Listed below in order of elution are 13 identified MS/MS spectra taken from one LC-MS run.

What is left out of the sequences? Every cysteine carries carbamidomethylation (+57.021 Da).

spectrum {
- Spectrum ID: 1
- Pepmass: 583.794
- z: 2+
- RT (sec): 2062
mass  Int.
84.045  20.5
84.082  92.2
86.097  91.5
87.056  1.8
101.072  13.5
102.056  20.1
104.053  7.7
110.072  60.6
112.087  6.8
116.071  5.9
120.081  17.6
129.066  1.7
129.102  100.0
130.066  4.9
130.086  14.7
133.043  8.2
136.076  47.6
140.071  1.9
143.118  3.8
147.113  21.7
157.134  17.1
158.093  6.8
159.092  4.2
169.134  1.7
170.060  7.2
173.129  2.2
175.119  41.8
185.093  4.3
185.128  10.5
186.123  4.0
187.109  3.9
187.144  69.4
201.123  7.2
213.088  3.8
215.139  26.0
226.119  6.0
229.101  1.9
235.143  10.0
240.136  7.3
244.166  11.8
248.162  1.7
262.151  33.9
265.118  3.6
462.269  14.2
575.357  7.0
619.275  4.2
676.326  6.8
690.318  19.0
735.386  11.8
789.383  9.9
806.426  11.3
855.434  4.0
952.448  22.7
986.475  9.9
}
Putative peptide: TIYVANAGDSR
Posterior probability: 99%
Elemental formula: C49H79N15O18
Share of listed intensity explained: 40%
Cleavages seen: 6 of 10
Neutral mass: 1165.573 Da
Peak annotations:
ion	m/z
imm L/I	86.097
imm N	87.056
imm R-NH3	112.087
imm Y	136.076
y1-NH3	158.093
y1	175.119
a2	187.144
b2	215.139
y2	262.151
y6	619.275
y7	690.318
y8	789.383
y9	952.448

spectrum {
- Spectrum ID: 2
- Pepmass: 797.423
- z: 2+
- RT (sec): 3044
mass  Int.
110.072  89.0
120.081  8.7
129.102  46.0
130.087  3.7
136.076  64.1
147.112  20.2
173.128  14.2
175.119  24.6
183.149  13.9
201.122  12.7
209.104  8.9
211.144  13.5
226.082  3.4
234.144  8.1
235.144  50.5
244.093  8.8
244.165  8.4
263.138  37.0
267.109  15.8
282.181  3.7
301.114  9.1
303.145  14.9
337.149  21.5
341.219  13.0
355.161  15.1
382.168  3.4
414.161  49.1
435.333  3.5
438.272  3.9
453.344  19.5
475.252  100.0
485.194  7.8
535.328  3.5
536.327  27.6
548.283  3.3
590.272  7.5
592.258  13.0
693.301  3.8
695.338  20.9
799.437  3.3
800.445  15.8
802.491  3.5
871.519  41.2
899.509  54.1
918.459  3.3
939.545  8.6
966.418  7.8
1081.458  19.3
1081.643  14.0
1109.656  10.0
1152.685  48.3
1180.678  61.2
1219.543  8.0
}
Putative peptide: YRPLAQAVPLAHEE
Posterior probability: 90%
Elemental formula: C72H112N20O21
Share of listed intensity explained: 45%
Cleavages seen: 4 of 13
Neutral mass: 1592.831 Da
Peak annotations:
ion	m/z
imm H	110.072
imm Y	136.076
internal PLA	282.181
b2-NH3	303.145
y3	414.161
y4	485.194
internal PLAHE	548.283
y6	695.338
b7	800.445
a8	871.519
b8	899.509
a10	1081.643
b10	1109.656
a11	1152.685
b11	1180.678

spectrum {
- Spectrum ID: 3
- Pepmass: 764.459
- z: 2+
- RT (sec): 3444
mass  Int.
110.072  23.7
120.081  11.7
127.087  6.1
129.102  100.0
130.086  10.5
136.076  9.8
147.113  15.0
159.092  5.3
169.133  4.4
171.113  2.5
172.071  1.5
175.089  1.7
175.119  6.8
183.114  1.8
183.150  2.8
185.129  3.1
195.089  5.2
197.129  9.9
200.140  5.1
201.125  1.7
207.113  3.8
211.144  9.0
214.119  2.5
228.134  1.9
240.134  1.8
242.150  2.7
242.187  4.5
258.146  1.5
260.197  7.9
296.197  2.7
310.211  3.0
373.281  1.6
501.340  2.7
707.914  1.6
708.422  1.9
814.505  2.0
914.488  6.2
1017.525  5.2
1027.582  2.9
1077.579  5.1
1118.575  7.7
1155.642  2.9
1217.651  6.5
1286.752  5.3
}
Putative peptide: LKGSTNLEAIQIIK
Posterior probability: 99%
Elemental formula: C68H122N18O21
Share of listed intensity explained: 51%
Cleavages seen: 8 of 13
Neutral mass: 1526.903 Da
Peak annotations:
ion	m/z
y1-H2O	129.102
y1-NH3	130.086
y1	147.113
b2	242.187
y2	260.197
y3	373.281
y4	501.340
y13++	707.914
y13++ iso1	708.422
y7	814.505
b9	914.488
b10	1027.582
b11	1155.642
y12	1286.752

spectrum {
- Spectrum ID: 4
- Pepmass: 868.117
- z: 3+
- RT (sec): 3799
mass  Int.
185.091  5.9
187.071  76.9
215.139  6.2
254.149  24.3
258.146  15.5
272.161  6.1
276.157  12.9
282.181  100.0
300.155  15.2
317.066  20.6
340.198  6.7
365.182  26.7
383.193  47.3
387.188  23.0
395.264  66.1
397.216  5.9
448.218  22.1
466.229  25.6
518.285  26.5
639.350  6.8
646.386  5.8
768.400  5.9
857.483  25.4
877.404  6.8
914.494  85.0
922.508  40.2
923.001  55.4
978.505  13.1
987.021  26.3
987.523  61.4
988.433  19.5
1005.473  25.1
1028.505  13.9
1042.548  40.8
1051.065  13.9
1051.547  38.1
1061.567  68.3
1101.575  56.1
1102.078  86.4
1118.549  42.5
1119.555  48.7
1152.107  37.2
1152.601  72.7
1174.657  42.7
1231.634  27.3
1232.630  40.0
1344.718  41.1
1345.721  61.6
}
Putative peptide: EGLTTQEGEDRIVIFGPNKLEEK
Posterior probability: 99%
Elemental formula: C113H184N30O40
Share of listed intensity explained: 56%
Cleavages seen: 13 of 22
Neutral mass: 2601.329 Da
Peak annotations:
ion	m/z
b2	187.071
internal LT	215.139
y2-H2O	258.146
a3	272.161
y2	276.157
b3	300.155
internal PNK	340.198
b4-H2O	383.193
y3-H2O	387.188
y4	518.285
y5	646.386
y20+++	768.400
y7	857.483
y8	914.494
y16++	922.508
y17-NH3++	978.505
y17++	987.021
y17++ iso1	987.523
y18-NH3++	1042.548
y18++	1051.065
y9	1061.567
y19++	1101.575
y19++ iso1	1102.078
y20++	1152.107
y20++ iso1	1152.601
y10	1174.657

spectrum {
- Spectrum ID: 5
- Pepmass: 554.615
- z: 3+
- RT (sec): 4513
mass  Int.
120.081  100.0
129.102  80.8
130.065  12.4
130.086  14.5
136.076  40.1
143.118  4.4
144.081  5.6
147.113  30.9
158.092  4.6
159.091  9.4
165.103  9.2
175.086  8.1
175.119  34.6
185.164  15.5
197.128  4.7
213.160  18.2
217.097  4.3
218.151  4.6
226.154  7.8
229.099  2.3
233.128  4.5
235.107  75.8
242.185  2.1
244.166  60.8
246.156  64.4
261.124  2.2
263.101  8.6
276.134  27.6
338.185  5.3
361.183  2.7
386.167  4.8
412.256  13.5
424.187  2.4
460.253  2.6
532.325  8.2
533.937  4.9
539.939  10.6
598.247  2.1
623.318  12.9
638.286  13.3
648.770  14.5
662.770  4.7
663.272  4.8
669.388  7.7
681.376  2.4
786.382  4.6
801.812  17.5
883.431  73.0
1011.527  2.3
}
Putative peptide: DFFQLKPYYVDAR
Posterior probability: 99%
Elemental formula: C80H112N18O21
Share of listed intensity explained: 56%
Cleavages seen: 9 of 12
Neutral mass: 1660.823 Da
Peak annotations:
ion	m/z
imm F	120.081
imm Y	136.076
y1-NH3	158.092
y1	175.119
internal KP	226.154
internal PY-CO	233.128
a2	235.107
internal LK	242.185
y2	246.156
internal PY	261.124
b2	263.101
internal FQ	276.134
y3	361.183
internal PYY	424.187
y4	460.253
y5	623.318
internal PYYVD	638.286
y6	786.382
y7	883.431
y8	1011.527

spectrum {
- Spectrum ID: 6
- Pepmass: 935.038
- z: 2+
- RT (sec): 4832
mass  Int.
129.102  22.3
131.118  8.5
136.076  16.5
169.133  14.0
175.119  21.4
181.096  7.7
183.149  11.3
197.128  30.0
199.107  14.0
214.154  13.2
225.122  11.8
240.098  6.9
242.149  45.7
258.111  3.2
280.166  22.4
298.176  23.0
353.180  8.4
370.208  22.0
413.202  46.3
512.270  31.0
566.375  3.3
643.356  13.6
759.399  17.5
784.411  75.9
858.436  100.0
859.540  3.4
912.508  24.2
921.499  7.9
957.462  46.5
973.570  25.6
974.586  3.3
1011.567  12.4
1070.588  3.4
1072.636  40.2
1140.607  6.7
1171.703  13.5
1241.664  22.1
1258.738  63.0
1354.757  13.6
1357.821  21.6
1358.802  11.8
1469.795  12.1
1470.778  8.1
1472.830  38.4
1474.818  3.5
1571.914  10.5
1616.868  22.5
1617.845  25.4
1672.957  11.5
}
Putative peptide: VPTVDVSVVDLTVRLEK
Posterior probability: 99%
Elemental formula: C83H145N21O27
Share of listed intensity explained: 40%
Cleavages seen: 8 of 16
Neutral mass: 1868.061 Da
Peak annotations:
ion	m/z
y1-H2O	129.102
a2	169.133
b2	197.128
b3-H2O	280.166
b3	298.176
internal PTVD	413.202
b5	512.270
y8	973.570
y9	1072.636
y10	1171.703
y11	1258.738
y12	1357.821
y13	1472.830
y14	1571.914
y15	1672.957

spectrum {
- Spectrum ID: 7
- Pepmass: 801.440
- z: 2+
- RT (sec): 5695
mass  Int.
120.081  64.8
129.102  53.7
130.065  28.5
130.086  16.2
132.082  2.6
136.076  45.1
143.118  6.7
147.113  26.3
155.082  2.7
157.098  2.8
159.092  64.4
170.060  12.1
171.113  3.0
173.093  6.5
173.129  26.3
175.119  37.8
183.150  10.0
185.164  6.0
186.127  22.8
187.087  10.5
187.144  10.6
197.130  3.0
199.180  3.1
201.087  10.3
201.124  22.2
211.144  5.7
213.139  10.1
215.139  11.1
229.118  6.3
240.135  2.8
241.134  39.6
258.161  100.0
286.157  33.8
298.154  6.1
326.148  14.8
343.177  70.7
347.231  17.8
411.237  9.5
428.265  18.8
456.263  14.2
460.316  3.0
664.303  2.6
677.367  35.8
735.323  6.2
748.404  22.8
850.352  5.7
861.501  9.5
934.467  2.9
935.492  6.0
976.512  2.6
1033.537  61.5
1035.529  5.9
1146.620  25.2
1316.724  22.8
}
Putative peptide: WVGLIGDIAGCISIK
Posterior probability: 99%
Elemental formula: C73H120N18O20S
Share of listed intensity explained: 61%
Cleavages seen: 10 of 14
Neutral mass: 1600.865 Da
Peak annotations:
ion	m/z
y1-H2O	129.102
y1-NH3	130.086
internal GL-CO	143.118
y1	147.113
internal VG	157.098
imm W	159.092
internal GL	171.113
internal IS-CO	173.129
internal IS	201.124
internal DI	229.118
a2	258.161
b2	286.157
b3	343.177
y3	347.231
a4	428.265
b4	456.263
y4	460.316
y6	677.367
y7	748.404
y9	976.512
y10	1033.537
y11	1146.620
y13	1316.724

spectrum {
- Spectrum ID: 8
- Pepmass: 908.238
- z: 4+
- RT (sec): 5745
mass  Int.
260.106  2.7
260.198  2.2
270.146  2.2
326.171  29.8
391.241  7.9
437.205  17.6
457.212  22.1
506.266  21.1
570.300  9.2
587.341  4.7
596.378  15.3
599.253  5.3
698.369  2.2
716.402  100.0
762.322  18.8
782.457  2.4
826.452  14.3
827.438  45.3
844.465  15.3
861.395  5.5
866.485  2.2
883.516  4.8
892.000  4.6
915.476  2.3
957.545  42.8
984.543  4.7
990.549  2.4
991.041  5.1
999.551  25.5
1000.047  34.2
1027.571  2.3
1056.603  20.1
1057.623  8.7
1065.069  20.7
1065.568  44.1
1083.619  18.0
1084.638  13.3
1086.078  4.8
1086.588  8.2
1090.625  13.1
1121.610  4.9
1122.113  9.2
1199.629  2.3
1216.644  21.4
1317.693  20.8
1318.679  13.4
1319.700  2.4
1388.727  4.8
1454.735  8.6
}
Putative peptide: KAPISVWTTVKPFVNGGASGMLATCVIQPIDMIK
Posterior probability: 99%
Elemental formula: C164H269N41O45S3
Share of listed intensity explained: 82%
Cleavages seen: 18 of 33
Neutral mass: 3628.923 Da
Peak annotations:
ion	m/z
internal CV	260.106
y2	260.198
internal PID	326.171
y3	391.241
internal PIDM	457.212
y4	506.266
internal PIDMI	570.300
b6	596.378
y6	716.402
b7	782.457
y7-H2O	826.452
y7-NH3	827.438
y7	844.465
b8-NH3	866.485
b8	883.516
b17++	892.000
y17-H2O++	915.476
y8	957.545
b9	984.543
b20-H2O++	990.549
b20-NH3++	991.041
b20++	999.551
b20++ iso1	1000.047
y9	1056.603
b21++	1065.069
b21++ iso1	1065.568
b10	1083.619
b22++	1121.610
b22++ iso1	1122.113
y10-NH3	1199.629
y10	1216.644
y11	1317.693
y12	1388.727

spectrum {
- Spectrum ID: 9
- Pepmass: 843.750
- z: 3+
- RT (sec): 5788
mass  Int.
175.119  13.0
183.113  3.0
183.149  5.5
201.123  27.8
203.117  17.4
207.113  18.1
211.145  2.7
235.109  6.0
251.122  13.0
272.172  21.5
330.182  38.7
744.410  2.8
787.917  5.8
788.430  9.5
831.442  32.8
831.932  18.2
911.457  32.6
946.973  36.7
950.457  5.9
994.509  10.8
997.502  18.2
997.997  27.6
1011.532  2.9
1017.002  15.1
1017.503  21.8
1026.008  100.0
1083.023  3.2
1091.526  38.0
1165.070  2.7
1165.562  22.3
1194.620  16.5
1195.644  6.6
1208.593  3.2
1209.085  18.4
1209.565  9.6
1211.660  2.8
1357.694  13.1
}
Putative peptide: LSFMGTACSSLYSLYSLYGRPR
Posterior probability: 99%
Elemental formula: C113H173N29O33S2
Share of listed intensity explained: 80%
Cleavages seen: 14 of 21
Neutral mass: 2528.228 Da
Peak annotations:
ion	m/z
y1	175.119
b2-H2O	183.113
b2	201.123
internal SF-CO	207.113
internal SF	235.109
y2	272.172
b3-H2O	330.182
y12++	744.410
y13++	787.917
y14++	831.442
y15++	911.457
y16++	946.973
y8-NH3	994.509
y17++	997.502
y17++ iso1	997.997
y8	1011.532
y18-H2O++	1017.002
y18-NH3++	1017.503
y18++	1026.008
y19-NH3++	1083.023
y19++	1091.526
y20++	1165.070
y10-NH3	1194.620
y21++	1208.593
y10	1211.660
y11-NH3	1357.694

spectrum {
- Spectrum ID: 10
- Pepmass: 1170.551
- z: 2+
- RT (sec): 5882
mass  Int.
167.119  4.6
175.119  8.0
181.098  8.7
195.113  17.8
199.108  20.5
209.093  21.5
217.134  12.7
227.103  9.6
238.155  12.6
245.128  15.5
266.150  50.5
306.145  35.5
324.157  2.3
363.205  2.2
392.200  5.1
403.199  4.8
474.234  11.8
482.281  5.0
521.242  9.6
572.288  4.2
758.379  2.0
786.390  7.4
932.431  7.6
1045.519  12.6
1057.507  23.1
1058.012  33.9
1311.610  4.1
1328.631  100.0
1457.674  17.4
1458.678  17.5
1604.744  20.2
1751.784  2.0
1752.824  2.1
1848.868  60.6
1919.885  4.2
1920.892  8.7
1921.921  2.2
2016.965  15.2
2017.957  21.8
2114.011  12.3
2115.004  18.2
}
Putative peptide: EPPPAPFFEPGELSSWSFYR
Posterior probability: 99%
Elemental formula: C113H150N24O31
Share of listed intensity explained: 94%
Cleavages seen: 11 of 19
Neutral mass: 2339.087 Da
Peak annotations:
ion	m/z
internal PP-CO	167.119
y1	175.119
internal PP	195.113
a2	199.108
b2-H2O	209.093
internal PF-CO	217.134
b2	227.103
internal PF	245.128
internal PPA	266.150
b3-H2O	306.145
b3	324.157
internal PPPA	363.205
internal PFF	392.200
b4-H2O	403.199
b5-H2O	474.234
internal PFFE	521.242
y4	572.288
y7	932.431
y8	1045.519
y18++	1057.507
y18++ iso1	1058.012
y11-NH3	1311.610
y11	1328.631
y12	1457.674
y12 iso1	1458.678
y13	1604.744
y15	1848.868
y16	1919.885
y16 iso1	1920.892
y17	2016.965
y17 iso1	2017.957
y18	2114.011
y18 iso1	2115.004

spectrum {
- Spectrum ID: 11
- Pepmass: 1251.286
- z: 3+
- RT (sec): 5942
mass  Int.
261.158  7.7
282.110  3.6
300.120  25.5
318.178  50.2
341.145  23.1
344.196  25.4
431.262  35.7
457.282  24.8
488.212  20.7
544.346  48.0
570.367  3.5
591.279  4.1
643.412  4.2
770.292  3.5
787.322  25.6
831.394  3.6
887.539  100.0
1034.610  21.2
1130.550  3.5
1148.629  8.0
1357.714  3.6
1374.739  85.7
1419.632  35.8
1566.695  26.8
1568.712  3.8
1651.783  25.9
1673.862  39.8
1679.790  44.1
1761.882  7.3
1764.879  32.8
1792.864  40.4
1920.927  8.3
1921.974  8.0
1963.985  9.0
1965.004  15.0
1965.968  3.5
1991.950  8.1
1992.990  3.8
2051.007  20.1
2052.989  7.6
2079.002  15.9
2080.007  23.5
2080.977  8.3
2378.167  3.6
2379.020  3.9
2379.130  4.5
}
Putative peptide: SFENLNNWREEFLIQASPSDPENFPFVLIGNK
Posterior probability: 99%
Elemental formula: C172H251N43O52
Share of listed intensity explained: 88%
Cleavages seen: 17 of 31
Neutral mass: 3750.836 Da
Peak annotations:
ion	m/z
y2	261.158
internal PSD-H2O	282.110
internal PSD	300.120
y3	318.178
internal PEN	341.145
internal PFV	344.196
y4	431.262
internal PFVL	457.282
internal PENF	488.212
y5	544.346
internal PFVLI	570.367
b5	591.279
y6	643.412
b13-H2O++	831.394
y8	887.539
y9	1034.610
y10	1148.629
y12-NH3	1357.714
y12	1374.739
b11	1419.632
b12	1566.695
a13	1651.783
y15	1673.862
b13	1679.790
a14	1764.879
b14	1792.864
b15	1920.927
b16	1991.950
a17	2051.007
b17	2079.002
b17 iso1	2080.007

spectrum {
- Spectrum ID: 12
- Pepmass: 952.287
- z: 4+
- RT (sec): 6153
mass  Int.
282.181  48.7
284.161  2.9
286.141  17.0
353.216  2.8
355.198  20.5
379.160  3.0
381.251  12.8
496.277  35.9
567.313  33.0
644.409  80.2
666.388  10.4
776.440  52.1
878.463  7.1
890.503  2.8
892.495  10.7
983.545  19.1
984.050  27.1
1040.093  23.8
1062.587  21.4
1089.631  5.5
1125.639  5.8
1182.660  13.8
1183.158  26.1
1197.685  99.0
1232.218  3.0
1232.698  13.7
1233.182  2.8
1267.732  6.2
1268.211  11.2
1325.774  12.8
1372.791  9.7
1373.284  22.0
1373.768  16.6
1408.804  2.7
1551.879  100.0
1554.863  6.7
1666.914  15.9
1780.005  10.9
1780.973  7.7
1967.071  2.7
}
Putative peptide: VVSQYSTLLAPLAVDAVLSVIDPEKPEIVDLRDIK
Posterior probability: 90%
Elemental formula: C173H289N41O54
Share of listed intensity explained: 88%
Cleavages seen: 13 of 34
Neutral mass: 3805.119 Da
Peak annotations:
ion	m/z
internal LAP	282.181
internal AVD	286.141
internal PEK	355.198
internal SQY	379.160
internal PLAV	381.251
internal PLAVD	496.277
internal PLAVDA	567.313
y5	644.409
y13++	776.440
b8	878.463
y15++	890.503
y17++	983.545
y17++ iso1	984.050
y18++	1040.093
b10	1062.587
y19++	1089.631
y21++	1182.660
y21++ iso1	1183.158
y10	1197.685
y23++	1267.732
y11	1325.774
y25++	1372.791
y25++ iso1	1373.284
y13	1551.879
y14	1666.914
y15	1780.005

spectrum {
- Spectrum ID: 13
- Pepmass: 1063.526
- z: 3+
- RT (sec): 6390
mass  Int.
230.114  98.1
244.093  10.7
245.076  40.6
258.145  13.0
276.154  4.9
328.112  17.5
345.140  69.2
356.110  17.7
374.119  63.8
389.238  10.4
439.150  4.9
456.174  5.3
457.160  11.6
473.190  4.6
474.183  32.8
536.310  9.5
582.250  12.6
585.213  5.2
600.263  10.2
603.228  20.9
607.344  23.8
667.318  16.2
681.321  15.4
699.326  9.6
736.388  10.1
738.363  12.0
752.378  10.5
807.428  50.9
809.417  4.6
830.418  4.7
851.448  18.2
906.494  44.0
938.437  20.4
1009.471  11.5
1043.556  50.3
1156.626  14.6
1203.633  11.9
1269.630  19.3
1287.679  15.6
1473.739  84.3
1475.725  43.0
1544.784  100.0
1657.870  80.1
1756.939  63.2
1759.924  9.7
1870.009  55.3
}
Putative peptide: TQDEEVGDGTTSVIVLAGEMLHVAEAFLEK
Posterior probability: 99%
Elemental formula: C138H222N34O50S
Share of listed intensity explained: 81%
Cleavages seen: 19 of 29
Neutral mass: 3187.556 Da
Peak annotations:
ion	m/z
b2	230.114
internal QD	244.093
internal DE	245.076
y2-H2O	258.145
y2	276.154
b3-NH3	328.112
b3	345.140
internal DEE-H2O	356.110
internal DEE	374.119
y3	389.238
b4-H2O	456.174
b4-NH3	457.160
internal DEEV	473.190
b4	474.183
y4	536.310
b5-H2O	585.213
b5	603.228
y5	607.344
y6	736.388
y7	807.428
y8	906.494
y9	1043.556
y10	1156.626
y11	1287.679
y13	1473.739
y14	1544.784
y15	1657.870
y16	1756.939
y17	1870.009

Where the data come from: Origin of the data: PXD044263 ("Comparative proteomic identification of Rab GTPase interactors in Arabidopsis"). The sample was obtained from Arabidopsis thaliana. Conditions of this sample: strain: Col-0; material: roots; treatment: naphthyl acetic acid; dose: 5 µM; time: 3 days after treatment (17 days growth); medium: 0.3x Murashige and Skoog, 1% sucrose, liquid; extract: anti-GFP co-immunoprecipitation of crosslinked microsomes. Peptides were generated by digestion with trypsin. Mass spectrometer: Q Exactive.